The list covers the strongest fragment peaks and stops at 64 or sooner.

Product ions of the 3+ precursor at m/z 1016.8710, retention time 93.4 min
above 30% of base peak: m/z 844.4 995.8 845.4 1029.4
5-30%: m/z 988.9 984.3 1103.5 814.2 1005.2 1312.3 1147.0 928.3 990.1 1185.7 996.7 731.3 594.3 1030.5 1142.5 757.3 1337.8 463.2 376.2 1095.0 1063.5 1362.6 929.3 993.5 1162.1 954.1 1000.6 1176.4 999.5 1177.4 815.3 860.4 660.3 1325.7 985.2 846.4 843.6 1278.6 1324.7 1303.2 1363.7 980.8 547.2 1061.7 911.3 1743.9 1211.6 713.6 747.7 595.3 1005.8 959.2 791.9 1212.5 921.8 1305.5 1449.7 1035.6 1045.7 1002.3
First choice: [TMT6plex]-TDTIAIPNGVITSSSGYITNGYMSK[TMT6plex], probability 99%
Modifications: a TMT 6/10/11-plex tag on the N-terminus and a TMT 6/10/11-plex tag on K25; Formula: C128[13C]8H220N30[15N]2O44S; Theoretical neutral mass: 3047.5891 Da; Error: +0.7 ppm; Source protein: FMR1-interacting protein NUFIP2 (Nufip2, Q5F2E7); Position in protein: 182-206; Neutral mass: 3047.591 Da; Order taken from the database: T1-T3, P7-V10, N20-G21
Assigned peaks: 376.2 y1 | 463.2 y2 | 547.2 b3 | 594.3 y3 | 595.3 y3 M+1 | 660.3 b4 | 713.6 b12^2 | 731.3 b5 | 757.3 y4 | 844.4 b6 | 845.4 b6 M+1 | 911.3 y6-NH3 | 928.3 y6 | 929.3 y6 M+1 | 954.1 b17^2 | 988.9 y17-NH3^2 or y17-H2O^2 | 1029.4 y7 | 1030.5 y7 M+1 | 1103.5 y19^2 | 1142.5 y8 | 1147.0 b21^2 | 1211.6 b10 | 1212.5 b10 M+1 | 1305.5 y9 | 1324.7 b11 | 1362.6 y10 | 1363.7 y10 M+1 | 1449.7 y11 | 1743.9 b16

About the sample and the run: Species sampled: Mus musculus. Proteins were proteolysed with trypsin. MS2 spectra: CID, acquired on Orbitrap Fusion Lumos. Low-resolution MS/MS; allow 0.5 m/z on fragment masses.